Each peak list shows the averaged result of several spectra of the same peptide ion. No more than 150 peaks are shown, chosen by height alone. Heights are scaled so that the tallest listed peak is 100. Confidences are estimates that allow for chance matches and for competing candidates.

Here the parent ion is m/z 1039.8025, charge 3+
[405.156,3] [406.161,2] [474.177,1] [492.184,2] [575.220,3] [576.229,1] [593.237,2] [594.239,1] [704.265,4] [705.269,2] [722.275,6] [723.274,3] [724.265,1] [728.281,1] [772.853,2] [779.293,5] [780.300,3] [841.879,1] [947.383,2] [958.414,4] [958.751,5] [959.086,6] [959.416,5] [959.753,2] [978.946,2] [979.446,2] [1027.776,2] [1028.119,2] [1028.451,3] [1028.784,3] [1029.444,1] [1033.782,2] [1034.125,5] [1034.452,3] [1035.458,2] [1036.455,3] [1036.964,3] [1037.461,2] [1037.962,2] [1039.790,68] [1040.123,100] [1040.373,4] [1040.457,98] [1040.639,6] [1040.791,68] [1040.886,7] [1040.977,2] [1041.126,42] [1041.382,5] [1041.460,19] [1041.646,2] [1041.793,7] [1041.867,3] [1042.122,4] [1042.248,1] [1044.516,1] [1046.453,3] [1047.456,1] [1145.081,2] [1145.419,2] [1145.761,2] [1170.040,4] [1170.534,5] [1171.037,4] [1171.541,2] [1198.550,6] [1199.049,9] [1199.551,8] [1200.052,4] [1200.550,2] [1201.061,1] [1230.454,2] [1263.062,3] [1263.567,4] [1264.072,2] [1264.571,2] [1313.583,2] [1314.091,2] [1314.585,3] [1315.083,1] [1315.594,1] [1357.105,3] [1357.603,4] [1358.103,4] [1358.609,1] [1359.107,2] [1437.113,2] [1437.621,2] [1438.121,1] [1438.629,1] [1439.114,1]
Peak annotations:
| m/z | ion |
|---|---|
| 772.853 | y13(2+) |
| 978.946 | y16(2+) |
| 1036.455 | y17(2+) |
| 1170.040 | y20(2+) |
| 1198.550 | y21(2+) |
| 1263.062 | y22(2+) |
| 1313.583 | y23(2+) |
| 1357.105 | y24(2+) |
| 1437.113 | y25(2+) |
| 958.414 | y25(3+) |
| 405.156 | b3 |
| 492.184 | b4 |
| 593.237 | b5 |
| 722.275 | b6 |
| 779.293 | b7 |
| 947.383 | b9 |
| 1046.453 | b10 |
| 474.177 | b4-H2O |
| 575.220 | b5-H2O |
| 704.265 | b6-H2O |
| 1033.782 | prec-H2O(3+) |
| 1039.790 | prec(3+) |
| 576.229 | b5-H2O iso1 |
| 594.239 | b5 iso1 |
| 705.269 | b6-H2O iso1 |
| 723.274 | b6 iso1 |
| 724.265 | b6 iso2 |
| 780.300 | b7 iso1 |
| 958.751 | y25(3+) iso1 |
| 959.086 | y25(3+) iso2 |
| 959.416 | y25(3+) iso3 |
| 979.446 | y16(2+) iso1 |
| 1034.125 | prec-H2O(3+) iso1 |
| 1034.452 | prec-H2O(3+) iso2 |
| 1036.964 | y17(2+) iso1 |
| 1037.461 | y17(2+) iso2 |
| 1037.962 | y17(2+) iso3 |
| 1040.123 | prec(3+) iso1 |
| 1040.457 | prec(3+) iso2 |
| 1040.791 | prec(3+) iso3 |
| 1047.456 | b10 iso1 |
| 1170.534 | y20(2+) iso1 |
| 1171.037 | y20(2+) iso2 |
| 1171.541 | y20(2+) iso3 |
| 1199.049 | y21(2+) iso1 |
| 1199.551 | y21(2+) iso2 |
| 1200.052 | y21(2+) iso3 |
| 1263.567 | y22(2+) iso1 |
| 1264.072 | y22(2+) iso2 |
| 1264.571 | y22(2+) iso3 |
| 1314.091 | y23(2+) iso1 |
| 1314.585 | y23(2+) iso2 |
| 1315.083 | y23(2+) iso3 |
| 1357.603 | y24(2+) iso1 |
| 1358.103 | y24(2+) iso2 |
| 1358.609 | y24(2+) iso3 |
| 1437.621 | y25(2+) iso1 |
| 1438.121 | y25(2+) iso2 |
| 1438.629 | y25(2+) iso3 |
Call: MLC(cam)STEGPAVDFQHPVFNIEEDEHSTK (prob. 0.90)
Modified residues: carbamidomethylation on C3
Theoretical neutral mass: 3116.3856 Da
Intensity explained: 79%
Order not fixed by the main ion series: M1-L2, P8-A9, F12-H14, P15-K27

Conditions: Origin (species): Zea mays. Tandem mass spectra were obtained by CID.